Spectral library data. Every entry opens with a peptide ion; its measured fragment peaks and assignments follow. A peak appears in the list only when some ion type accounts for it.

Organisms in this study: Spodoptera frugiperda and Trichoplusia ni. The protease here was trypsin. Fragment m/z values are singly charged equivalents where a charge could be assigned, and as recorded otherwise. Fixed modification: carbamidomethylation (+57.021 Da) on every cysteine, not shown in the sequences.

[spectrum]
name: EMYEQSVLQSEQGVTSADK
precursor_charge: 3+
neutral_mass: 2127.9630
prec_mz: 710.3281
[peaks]
129.1023, 64 [y_1-H2O]; 130.0860, 37 [y_1-NH3]; 136.0760, 373 [imm. Y]; 147.1132, 66 [y_1]; 189.0871, 39 [internal TS];
199.0716, 58 [internal SE-H2O]; 217.0823, 59 [internal SE]; 233.0964, 187 [a_2]; 240.0986, 45 [internal EQ-H2O]; 242.1499, 151 [internal LQ];
243.0799, 43 [b_2-H2O]; 258.1109, 54 [internal EQ]; 261.0905, 139 [b_2]; 262.1402, 139 [y_2]; 293.1145, 252 [internal YE];
327.1290, 50 [internal EQS-H2O]; 333.1778, 66 [y_3]; 345.1392, 52 [internal EQS]; 375.1526, 49 [internal TSAD]; 406.1425, 77 [b_3-H2O];
420.2094, 254 [y_4]; 424.1558, 42 [b_3]; 521.2575, 484 [y_5]; 535.1834, 62 [b_4-H2O]; 566.2665, 76 [y_11-H2O(2+)];
620.3289, 74 [y_6]; 677.3483, 747 [y_7]; 750.2759, 195 [b_6-H2O]; 768.2856, 58 [b_6]; 788.3798, 385 [y_8-NH3];
805.4053, 413 [y_8]; 849.3403, 39 [b_7-H2O]; 850.3297, 46 [b_7-NH3]; 867.3610, 64 [b_7]; 916.4434, 50 [y_9-H2O];
934.4462, 266 [y_9]; 1021.4824, 1000 [y_10]; 1132.5110, 174 [y_11-NH3]; 1149.5394, 204 [y_11]; 1262.6135, 59 [y_12]
ID confidence: very strong, 99%

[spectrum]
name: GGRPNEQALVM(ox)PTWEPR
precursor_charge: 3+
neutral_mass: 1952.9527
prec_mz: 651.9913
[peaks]
157.1339, 58 [internal AL-CO]; 171.1129, 12 [internal PT-CO]; 175.1195, 29 [y_1]; 181.0977, 11 [internal PT-H2O]; 185.1286, 30 [internal AL];
185.1654, 12 [internal LV-CO]; 199.1079, 10 [internal PT]; 213.1600, 12 [internal LV]; 247.1110, 19 [internal VM(ox)]; 255.1457, 34 [y_2-NH3];
271.1512, 23 [b_3]; 272.1721, 198 [y_2]; 306.1503, 16 [b_6(2+)]; 396.6941, 11 [b_8-H2O(2+)]; 401.2127, 19 [y_3];
453.2343, 10 [b_9-H2O(2+)]; 482.2460, 14 [b_5]; 514.2335, 21 [internal PTWE]; 587.2944, 79 [y_4]; 611.2885, 39 [b_6];
670.3369, 12 [y_5-H2O]; 688.3425, 74 [y_5]; 739.3493, 130 [b_7]; 767.3817, 79 [y_6-H2O]; 782.3919, 108 [a_8];
785.3952, 1000 [y_6]; 793.3587, 77 [b_8-NH3]; 810.3874, 550 [b_8]; 868.4324, 212 [y_7-CH4SO]; 895.4761, 175 [a_9];
906.4494, 49 [b_9-NH3]; 914.4223, 26 [y_7-H2O]; 923.4705, 495 [b_9]; 932.4319, 275 [y_7]; 967.5006, 120 [y_8-CH4SO];
994.5427, 104 [a_10]; 1022.5371, 207 [b_10]; 1031.4998, 114 [y_8]; 1080.5811, 32 [y_9-CH4SO]; 1105.5753, 30 [b_11-CH4SO];
1144.5905, 23 [y_9]; 1169.5726, 66 [b_11]
ID confidence: very strong, 99%